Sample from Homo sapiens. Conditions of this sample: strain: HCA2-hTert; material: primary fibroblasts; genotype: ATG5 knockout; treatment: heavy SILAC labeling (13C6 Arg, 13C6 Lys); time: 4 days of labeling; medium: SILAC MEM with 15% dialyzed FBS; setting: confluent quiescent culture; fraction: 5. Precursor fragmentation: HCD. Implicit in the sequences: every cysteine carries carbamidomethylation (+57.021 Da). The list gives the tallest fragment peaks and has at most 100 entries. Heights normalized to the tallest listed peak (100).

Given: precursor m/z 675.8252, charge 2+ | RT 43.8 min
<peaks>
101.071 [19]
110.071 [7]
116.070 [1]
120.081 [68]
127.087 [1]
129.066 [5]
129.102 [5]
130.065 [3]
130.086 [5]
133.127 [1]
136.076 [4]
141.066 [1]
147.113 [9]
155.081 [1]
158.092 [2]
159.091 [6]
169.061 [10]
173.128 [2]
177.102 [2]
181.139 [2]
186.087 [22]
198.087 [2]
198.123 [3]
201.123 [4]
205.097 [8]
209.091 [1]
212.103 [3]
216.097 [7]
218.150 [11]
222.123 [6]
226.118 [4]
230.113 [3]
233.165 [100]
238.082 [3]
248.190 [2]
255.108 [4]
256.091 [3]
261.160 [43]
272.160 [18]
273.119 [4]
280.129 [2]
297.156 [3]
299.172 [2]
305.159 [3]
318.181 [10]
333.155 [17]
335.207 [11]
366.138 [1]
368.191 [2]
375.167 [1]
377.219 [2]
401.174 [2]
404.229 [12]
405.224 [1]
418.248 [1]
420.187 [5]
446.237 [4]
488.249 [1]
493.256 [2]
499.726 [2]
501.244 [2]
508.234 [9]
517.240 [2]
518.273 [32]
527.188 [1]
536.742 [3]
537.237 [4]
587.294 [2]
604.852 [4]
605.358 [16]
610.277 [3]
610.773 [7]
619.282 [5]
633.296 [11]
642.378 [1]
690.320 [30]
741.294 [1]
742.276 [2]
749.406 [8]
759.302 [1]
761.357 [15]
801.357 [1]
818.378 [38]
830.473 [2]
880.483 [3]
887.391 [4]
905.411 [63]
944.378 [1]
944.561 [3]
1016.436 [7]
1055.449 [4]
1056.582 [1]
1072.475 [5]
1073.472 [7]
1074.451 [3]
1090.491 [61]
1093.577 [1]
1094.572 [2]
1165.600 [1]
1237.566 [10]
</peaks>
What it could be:
1) IFGQSGAGN(deam)NWAK | 98%
PTMs: deamidation on N9
Calculated mass: 1349.6364 Da
Precursor mass error: -0.4 ppm
Share of listed intensity explained: 79%
From protein: Tubulin beta-3 chain (TUBB3, Q13509)
Position in protein: 91-103
Taxon: Homo sapiens
Neutral mass: 1349.636 Da
Ion assignments:
147.113  y1 +K
218.150  y2 +A
404.229  y3 +W
518.273  y4 +N
633.296  y5 +N(deam)
690.320  y6 +G
761.357  y7 +A
818.378  y8 +G
905.411  y9 +S
517.240  y10++ +Q
1090.491  y11 +G
1237.566  y12 +F
619.282  y12++
261.160  b2 +IF
318.181  b3 +G
446.237  b4 +Q
129.102  y1-H2O
130.086  y1-NH3
201.123  y2-NH3
501.244  y4-NH3
801.357  y8-NH3
1016.436  y10-NH3
508.234  y10-H2O++
1072.475  y11-H2O
1073.472  y11-NH3
536.742  y11-H2O++
537.237  y11-NH3++
610.277  y12-H2O++
610.773  y12-NH3++
233.165  a2
418.248  a4
129.066  int. GA
158.092  int. GQ-CO
177.102  int. FG-CO
186.087  int. GQ
198.087  int. QS-H2O
205.097  int. FG
216.097  int. QS
255.108  int. GQS-H2O
273.119  int. GQS
333.155  int. FGQ
420.187  int. FGQS
101.071  immonium Q
120.081  immonium F
159.091  immonium W